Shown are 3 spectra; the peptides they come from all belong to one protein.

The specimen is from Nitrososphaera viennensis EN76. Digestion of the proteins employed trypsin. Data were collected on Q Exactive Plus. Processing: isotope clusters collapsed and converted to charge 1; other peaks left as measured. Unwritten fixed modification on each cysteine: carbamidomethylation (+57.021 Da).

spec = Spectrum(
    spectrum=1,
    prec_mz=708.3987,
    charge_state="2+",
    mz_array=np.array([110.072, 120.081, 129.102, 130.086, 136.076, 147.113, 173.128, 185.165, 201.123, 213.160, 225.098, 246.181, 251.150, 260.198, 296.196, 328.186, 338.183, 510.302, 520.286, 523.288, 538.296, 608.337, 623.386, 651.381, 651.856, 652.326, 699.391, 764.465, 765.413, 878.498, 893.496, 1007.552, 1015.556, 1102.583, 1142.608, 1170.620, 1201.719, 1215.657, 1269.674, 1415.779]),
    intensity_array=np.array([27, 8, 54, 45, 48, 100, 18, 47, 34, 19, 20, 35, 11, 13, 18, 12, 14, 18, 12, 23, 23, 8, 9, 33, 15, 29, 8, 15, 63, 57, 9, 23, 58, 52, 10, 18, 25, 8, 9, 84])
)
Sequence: LSLSHLIEGGYVK - 0.99
What each peak is: y1 +K 147.113; y2 +V 246.181; y5 +GGY 523.288; y6 +E 652.326; y7 +I 765.413; y8 +L 878.498; y9 +H 1015.556; y10 +S 1102.583; y11^2+ +L 608.337; y12^2+ +S 651.856; b2 +LS 201.123; b5 +LSH 538.296; b6 +L 651.381; b7 +I 764.465; b10 +EGG 1007.552; b11 +Y 1170.620; b12 +V 1269.674; y1-H2O 129.102; y1-NH3 130.086; b3-H2O 296.196; b5-H2O 520.286; a2 173.128; a5 510.302; a6 623.386; precursor-H2O^2+ 699.391; precursor 1415.779; SH internal 225.098; HL internal 251.150; LSH internal 338.183; imm H 110.072; imm Y 136.076

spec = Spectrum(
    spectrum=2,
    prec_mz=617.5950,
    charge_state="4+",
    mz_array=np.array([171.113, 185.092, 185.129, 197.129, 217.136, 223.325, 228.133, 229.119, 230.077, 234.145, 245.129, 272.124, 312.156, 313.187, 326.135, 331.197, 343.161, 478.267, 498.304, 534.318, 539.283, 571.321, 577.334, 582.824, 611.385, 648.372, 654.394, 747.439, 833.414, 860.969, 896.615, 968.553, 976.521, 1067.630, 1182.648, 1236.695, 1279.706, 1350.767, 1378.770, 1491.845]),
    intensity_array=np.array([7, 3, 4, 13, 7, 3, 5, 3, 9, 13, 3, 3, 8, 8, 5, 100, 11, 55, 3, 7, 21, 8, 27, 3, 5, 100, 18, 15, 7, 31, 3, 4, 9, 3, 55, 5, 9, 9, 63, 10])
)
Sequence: LAVRVDGKEVDPVLNDVAVFPSK - 0.99
What each peak is: y2 +SK 234.145; y3 +P 331.197; y4 +F 478.267; y5 +V 577.334; y6 +A 648.372; y7 +V 747.439; y9 +ND 976.521; b2 +LA 185.129; b6 654.394; b9 +GKE 968.553; b10 +V 1067.630; b10^2+ 534.318; b11 +D 1182.648; b12 +P 1279.706; b13 +V 1378.770; b14 +L 1491.845; b16^2+ +ND 860.969; y3-H2O 313.187; b11-H2O^2+ 582.824; a13 1350.767; AV internal 171.113; PS internal 185.092; PV internal 197.129; FP-CO internal 217.136; LN internal 228.133; EV internal 229.119; ND internal 230.077; FP internal 245.129; VDG internal 272.124; VDP internal 312.156; LND internal 343.161; PVLND internal 539.283

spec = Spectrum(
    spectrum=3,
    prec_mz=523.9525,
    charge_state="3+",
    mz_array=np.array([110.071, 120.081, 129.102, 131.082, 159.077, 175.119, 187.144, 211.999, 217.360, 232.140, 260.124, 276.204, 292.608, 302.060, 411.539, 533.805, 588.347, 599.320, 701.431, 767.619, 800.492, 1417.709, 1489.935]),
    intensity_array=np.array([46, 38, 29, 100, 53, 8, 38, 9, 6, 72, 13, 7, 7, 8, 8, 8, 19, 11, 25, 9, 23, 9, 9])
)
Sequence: SATLMEHVLKIDGR - 0.99
What each peak is: y1 +R 175.119; y2 +G 232.140; y5 +KID 588.347; y6 +L 701.431; y7 +V 800.492; y9^2+ +EH 533.805; y10^2+ +M 599.320; b2 +SA 159.077; b3 +T 260.124; a2 131.082; imm H 110.071

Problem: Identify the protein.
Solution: NAD kinase (nadK, A0A060HGP1).

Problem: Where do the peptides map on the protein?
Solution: LAVRVDGKEVDPVLNDVAVFPSK (110-132), SATLMEHVLKIDGR (133-146), LSLSHLIEGGYVK (304-316).

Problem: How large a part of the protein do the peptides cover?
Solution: The coverage comes to 50 of 333 residues, or 15%.